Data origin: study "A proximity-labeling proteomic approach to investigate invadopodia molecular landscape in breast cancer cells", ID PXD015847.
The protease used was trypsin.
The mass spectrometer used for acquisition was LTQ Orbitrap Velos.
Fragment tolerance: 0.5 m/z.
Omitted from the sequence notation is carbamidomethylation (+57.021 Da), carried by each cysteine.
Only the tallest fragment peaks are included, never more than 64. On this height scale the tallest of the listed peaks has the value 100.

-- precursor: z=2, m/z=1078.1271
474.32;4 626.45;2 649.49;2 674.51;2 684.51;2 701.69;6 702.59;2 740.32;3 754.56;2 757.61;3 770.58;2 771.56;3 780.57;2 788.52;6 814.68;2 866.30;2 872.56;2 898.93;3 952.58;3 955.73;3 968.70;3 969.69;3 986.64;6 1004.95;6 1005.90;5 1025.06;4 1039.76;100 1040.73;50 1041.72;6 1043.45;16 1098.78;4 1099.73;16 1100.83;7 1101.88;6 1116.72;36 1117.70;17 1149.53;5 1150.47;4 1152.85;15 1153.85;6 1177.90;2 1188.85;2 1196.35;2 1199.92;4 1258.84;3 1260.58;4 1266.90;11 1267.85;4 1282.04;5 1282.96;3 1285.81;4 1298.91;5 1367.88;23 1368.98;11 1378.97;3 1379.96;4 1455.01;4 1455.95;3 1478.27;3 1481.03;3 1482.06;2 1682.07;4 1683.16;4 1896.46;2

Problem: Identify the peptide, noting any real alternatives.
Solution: FVLNSNITNIPQIQVTLLK (high)

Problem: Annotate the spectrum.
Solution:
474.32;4 [?] 626.45;2 [?] 649.49;2 [?] 674.51;2 [?] 684.51;2 [?] 701.69;6 [y6] 702.59;2 [y6 isotope] 740.32;3 [?] 754.56;2 [?] 757.61;3 [?] 770.58;2 [b7-H2O] 771.56;3 [b7-NH3] 780.57;2 [?] 788.52;6 [b7] 814.68;2 [y7] 866.30;2 [?] 872.56;2 [b8-NH3] 898.93;3 [?] 952.58;3 [?] 955.73;3 [?] 968.70;3 [?] 969.69;3 [?] 986.64;6 [b9-NH3] 1004.95;6 [?] 1005.90;5 [?] 1025.06;4 [?] 1039.76;100 [y9] 1040.73;50 [y9 isotope] 1041.72;6 [?] 1043.45;16 [?] 1098.78;4 [b10-H2O] 1099.73;16 [b10-NH3] 1100.83;7 [b10-NH3 isotope] 1101.88;6 [?] 1116.72;36 [b10] 1117.70;17 [b10 isotope] 1149.53;5 [?] 1150.47;4 [?] 1152.85;15 [y10] 1153.85;6 [y10 isotope] 1177.90;2 [?] 1188.85;2 [?] 1196.35;2 [?] 1199.92;4 [?] 1258.84;3 [?] 1260.58;4 [?] 1266.90;11 [y11] 1267.85;4 [y11 isotope] 1282.04;5 [?] 1282.96;3 [?] 1285.81;4 [?] 1298.91;5 [?] 1367.88;23 [y12] 1368.98;11 [y12 isotope] 1378.97;3 [?] 1379.96;4 [?] 1455.01;4 [b13] 1455.95;3 [b13 isotope] 1478.27;3 [?] 1481.03;3 [y13] 1482.06;2 [y13 isotope] 1682.07;4 [?] 1683.16;4 [?] 1896.46;2 [?]

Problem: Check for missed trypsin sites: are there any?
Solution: None were missed.

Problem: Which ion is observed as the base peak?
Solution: The ion y9 gives the peak at m/z 1039.76; it corresponds to the last 9 residues (PQIQVTLLK), charge 1+.